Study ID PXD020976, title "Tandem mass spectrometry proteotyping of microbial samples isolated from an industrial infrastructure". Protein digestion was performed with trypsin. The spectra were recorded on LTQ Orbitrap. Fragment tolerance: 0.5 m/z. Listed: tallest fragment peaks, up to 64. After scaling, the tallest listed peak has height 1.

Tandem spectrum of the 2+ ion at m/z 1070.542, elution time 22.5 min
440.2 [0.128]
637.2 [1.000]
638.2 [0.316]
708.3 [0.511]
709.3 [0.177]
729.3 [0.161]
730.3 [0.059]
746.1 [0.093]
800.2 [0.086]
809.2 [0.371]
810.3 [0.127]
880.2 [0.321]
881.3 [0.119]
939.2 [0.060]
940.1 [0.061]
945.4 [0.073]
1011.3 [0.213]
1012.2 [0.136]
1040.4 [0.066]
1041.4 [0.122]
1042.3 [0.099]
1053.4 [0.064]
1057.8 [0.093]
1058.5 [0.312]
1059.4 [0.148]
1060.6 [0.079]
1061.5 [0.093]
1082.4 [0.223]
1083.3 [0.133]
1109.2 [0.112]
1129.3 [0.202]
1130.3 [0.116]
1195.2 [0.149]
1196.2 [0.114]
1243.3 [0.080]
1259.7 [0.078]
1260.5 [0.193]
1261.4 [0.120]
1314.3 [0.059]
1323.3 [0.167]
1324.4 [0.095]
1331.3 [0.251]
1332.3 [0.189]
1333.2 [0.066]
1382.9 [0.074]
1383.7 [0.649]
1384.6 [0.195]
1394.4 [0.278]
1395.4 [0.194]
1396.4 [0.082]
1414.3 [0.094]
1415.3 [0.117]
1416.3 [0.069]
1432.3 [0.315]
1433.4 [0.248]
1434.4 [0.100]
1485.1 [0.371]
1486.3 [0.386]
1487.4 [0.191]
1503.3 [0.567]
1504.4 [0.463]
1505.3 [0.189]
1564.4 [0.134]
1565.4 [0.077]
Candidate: VYNQAGIAQIAMATAPEYTK
Probability: 99%
Formula: C95H150N24O30S
Matched intensity: 70%
Order not fixed by the main ion series: V1-Y2, N3-I7, P16-K20
Annotation:
440.2 [0.128] <n/a>
637.2 [1.000] <y5>
638.2 [0.316] <y5 13C>
708.3 [0.511] <y6>
709.3 [0.177] <y6 13C>
729.3 [0.161] <b7-NH3>
730.3 [0.059] <b7-NH3 13C>
746.1 [0.093] <b7>
800.2 [0.086] <b8-NH3>
809.2 [0.371] <y7>
810.3 [0.127] <y7 13C>
880.2 [0.321] <y8>
881.3 [0.119] <y8 13C>
939.2 [0.060] <y18++>
940.1 [0.061] <n/a>
945.4 [0.073] <b9>
1011.3 [0.213] <y9>
1012.2 [0.136] <y9 13C>
1040.4 [0.066] <b10-H2O>
1041.4 [0.122] <b10-NH3>
1042.3 [0.099] <b10-NH3 13C>
1053.4 [0.064] <n/a>
1057.8 [0.093] <n/a>
1058.5 [0.312] <b10>
1059.4 [0.148] <b10 13C>
1060.6 [0.079] <n/a>
1061.5 [0.093] <prec-H2O++>
1082.4 [0.223] <y10>
1083.3 [0.133] <y10 13C>
1109.2 [0.112] <n/a>
1129.3 [0.202] <b11>
1130.3 [0.116] <b11 13C>
1195.2 [0.149] <n/a>
1196.2 [0.114] <n/a>
1243.3 [0.080] <b12-NH3>
1259.7 [0.078] <n/a>
1260.5 [0.193] <b12>
1261.4 [0.120] <b12 13C>
1314.3 [0.059] <n/a>
1323.3 [0.167] <y12>
1324.4 [0.095] <y12 13C>
1331.3 [0.251] <b13>
1332.3 [0.189] <b13 13C>
1333.2 [0.066] <n/a>
1382.9 [0.074] <n/a>
1383.7 [0.649] <n/a>
1384.6 [0.195] <n/a>
1394.4 [0.278] <y13>
1395.4 [0.194] <y13 13C>
1396.4 [0.082] <n/a>
1414.3 [0.094] <n/a>
1415.3 [0.117] <n/a>
1416.3 [0.069] <n/a>
1432.3 [0.315] <b14>
1433.4 [0.248] <b14 13C>
1434.4 [0.100] <n/a>
1485.1 [0.371] <n/a>
1486.3 [0.386] <n/a>
1487.4 [0.191] <n/a>
1503.3 [0.567] <b15>
1504.4 [0.463] <b15 13C>
1505.3 [0.189] <n/a>
1564.4 [0.134] <n/a>
1565.4 [0.077] <n/a>